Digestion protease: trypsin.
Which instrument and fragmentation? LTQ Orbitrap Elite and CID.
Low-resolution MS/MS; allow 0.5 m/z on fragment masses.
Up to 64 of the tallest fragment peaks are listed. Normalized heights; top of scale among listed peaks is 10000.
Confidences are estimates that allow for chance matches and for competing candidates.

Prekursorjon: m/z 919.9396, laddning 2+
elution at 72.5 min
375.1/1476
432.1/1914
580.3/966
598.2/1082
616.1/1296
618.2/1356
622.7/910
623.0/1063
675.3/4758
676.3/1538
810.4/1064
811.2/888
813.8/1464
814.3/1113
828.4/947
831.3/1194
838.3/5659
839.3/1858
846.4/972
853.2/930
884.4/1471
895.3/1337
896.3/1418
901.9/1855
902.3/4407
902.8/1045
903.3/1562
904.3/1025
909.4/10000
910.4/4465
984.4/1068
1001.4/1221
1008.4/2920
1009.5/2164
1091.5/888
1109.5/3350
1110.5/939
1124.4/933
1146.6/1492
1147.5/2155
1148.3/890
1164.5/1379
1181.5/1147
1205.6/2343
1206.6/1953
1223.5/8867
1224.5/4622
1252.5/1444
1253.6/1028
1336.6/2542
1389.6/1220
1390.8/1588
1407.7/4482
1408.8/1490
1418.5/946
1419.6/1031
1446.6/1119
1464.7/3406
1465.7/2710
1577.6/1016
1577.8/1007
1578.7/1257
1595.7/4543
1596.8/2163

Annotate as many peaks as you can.
y3 = 375.1, b4 = 432.1, b6-H2O = 598.2, b6 = 616.1, y5 = 618.2, y6 = 675.3, y6 M+1 = 676.3, b8-NH3 = 814.3, b8 = 831.3, y7 = 838.3, y7 M+1 = 839.3, y8 = 909.4, y8 M+1 = 910.4, b10-NH3 = 984.4, b10 = 1001.4, y9 = 1008.4, y9 M+1 = 1009.5, y10-H2O = 1091.5, y10 = 1109.5, y10 M+1 = 1110.5, b11-H2O = 1146.6, b11-NH3 = 1147.5, b11-NH3 M+1 = 1148.3, b11 = 1164.5, y11-H2O = 1205.6, y11-H2O M+1 = 1206.6, y11 = 1223.5, y11 M+1 = 1224.5, y12 = 1336.6, y13 = 1407.7, y13 M+1 = 1408.8, b14-H2O = 1446.6, b14 = 1464.7, b14 M+1 = 1465.7, b15-NH3 = 1578.7, b15 = 1595.7, b15 M+1 = 1596.8

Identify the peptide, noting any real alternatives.
NSTEAINTVAYGWGMPK
Confidence in the match: 0.99